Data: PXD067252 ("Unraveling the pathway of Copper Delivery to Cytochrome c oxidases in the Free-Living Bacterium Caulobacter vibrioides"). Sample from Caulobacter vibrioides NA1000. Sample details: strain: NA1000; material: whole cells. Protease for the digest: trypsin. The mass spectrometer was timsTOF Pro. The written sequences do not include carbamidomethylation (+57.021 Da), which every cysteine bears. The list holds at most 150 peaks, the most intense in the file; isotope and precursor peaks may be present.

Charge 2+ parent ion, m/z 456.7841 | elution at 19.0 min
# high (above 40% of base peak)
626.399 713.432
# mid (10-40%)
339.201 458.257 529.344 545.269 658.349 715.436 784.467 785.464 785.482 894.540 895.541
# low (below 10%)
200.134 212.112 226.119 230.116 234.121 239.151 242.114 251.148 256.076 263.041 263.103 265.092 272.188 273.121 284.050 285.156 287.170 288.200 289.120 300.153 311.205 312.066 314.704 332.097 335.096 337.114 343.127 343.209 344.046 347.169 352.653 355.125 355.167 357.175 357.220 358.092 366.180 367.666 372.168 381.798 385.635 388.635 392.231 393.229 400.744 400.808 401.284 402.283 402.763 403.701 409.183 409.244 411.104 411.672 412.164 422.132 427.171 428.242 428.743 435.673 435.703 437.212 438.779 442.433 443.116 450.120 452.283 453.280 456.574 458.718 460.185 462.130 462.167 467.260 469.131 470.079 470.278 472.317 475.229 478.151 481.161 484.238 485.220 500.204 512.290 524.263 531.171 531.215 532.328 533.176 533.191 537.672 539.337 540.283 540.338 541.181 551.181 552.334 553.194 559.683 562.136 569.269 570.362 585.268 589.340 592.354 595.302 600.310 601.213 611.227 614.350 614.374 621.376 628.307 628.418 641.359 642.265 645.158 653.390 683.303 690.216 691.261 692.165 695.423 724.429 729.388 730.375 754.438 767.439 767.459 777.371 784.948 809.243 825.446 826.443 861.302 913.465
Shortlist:
1. KASPGAILR (confidence 99%)
Modified residues: none
Error: -1.8 ppm
Explained intensity: 37%
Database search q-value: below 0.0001
Taxon: Caulobacter vibrioides
Precursor neutral mass: 911.554 Da
Explained peaks:
226.119: internal-PGA
242.114: internal-SPG
287.170: b3
288.200: y2
339.201: internal-PGAI
357.220: y7^2
401.284: y3
452.283: internal-PGAIL
472.317: y4
512.290: b6
529.344: y5
626.399: y6
695.423: y7-H2O
713.432: y7
767.439: y8-NH3
784.467: y8
785.464: y8+i